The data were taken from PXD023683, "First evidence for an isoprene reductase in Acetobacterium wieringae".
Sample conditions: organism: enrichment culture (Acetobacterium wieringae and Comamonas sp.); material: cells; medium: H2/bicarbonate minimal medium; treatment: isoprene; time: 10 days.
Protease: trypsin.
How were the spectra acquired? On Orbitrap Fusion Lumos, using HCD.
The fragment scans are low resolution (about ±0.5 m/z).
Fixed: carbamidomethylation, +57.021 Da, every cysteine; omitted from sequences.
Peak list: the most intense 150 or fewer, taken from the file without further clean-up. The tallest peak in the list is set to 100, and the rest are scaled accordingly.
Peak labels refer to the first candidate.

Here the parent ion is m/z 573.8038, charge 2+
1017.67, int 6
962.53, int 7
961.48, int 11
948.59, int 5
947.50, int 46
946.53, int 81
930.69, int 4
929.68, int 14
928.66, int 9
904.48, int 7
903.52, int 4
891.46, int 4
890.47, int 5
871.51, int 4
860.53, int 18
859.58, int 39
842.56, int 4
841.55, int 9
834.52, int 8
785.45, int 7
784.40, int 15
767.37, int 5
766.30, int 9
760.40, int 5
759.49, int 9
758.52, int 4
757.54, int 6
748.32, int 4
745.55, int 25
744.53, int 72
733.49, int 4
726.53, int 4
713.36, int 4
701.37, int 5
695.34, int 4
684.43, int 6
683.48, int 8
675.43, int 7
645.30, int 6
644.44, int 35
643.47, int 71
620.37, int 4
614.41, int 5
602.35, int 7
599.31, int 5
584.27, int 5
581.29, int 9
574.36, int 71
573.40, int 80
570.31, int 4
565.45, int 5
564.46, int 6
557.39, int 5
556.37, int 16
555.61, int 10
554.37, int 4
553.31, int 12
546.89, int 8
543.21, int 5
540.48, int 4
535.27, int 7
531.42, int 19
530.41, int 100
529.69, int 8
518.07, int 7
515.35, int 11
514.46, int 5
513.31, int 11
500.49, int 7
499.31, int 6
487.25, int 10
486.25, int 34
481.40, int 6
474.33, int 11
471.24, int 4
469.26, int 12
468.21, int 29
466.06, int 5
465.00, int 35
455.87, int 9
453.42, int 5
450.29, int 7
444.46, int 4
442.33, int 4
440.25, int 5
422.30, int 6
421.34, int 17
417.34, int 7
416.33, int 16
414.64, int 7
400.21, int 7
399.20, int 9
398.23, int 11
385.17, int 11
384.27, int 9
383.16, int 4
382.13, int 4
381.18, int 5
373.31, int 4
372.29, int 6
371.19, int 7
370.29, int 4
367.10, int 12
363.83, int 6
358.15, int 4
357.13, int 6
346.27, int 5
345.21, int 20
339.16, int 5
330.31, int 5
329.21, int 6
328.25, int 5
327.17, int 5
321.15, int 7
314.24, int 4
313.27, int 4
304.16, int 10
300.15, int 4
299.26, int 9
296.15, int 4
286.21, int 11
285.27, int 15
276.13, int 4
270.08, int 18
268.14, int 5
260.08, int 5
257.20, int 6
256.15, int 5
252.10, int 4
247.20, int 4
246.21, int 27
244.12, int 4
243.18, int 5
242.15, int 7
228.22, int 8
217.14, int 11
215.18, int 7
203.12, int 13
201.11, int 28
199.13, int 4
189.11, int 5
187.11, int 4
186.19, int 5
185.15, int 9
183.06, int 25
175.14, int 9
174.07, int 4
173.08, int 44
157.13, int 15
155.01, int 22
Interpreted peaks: 530.41 y5 | 946.53 y9 | 744.53 y7 | 643.47 y6 | 947.50 y9 M+1 | 173.08 a2 | 859.58 y8 | 644.44 y6 M+1 | 486.25 b5-H2O | 201.11 b2 | 246.21 y2 | 183.06 b2-H2O | 745.55 y7 M+1 | 345.21 y3 | 531.42 y5 M+1 | 860.53 y8 M+1 | 270.08 b3-H2O | 416.33 y4 | 784.40 b8-H2O | 385.17 b4-H2O | 398.23 y4-H2O | 513.31 y5-NH3 | 487.25 b5-H2O M+1 | 841.55 y8-H2O | 228.22 y2-H2O | 1017.67 y10 | 599.31 b6-H2O | 514.46 y5-NH3 M+1 | 726.53 y7-H2O | 713.36 b7-H2O
Best candidate: EASDTINAVVK, confident
Modified residues: none; Molecular formula: C48H83N13O19; Calculated mass: 1145.5928 Da; Mass error: +0.2 ppm; Explained intensity: 45%; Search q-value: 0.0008; Observed mass: 1145.593 Da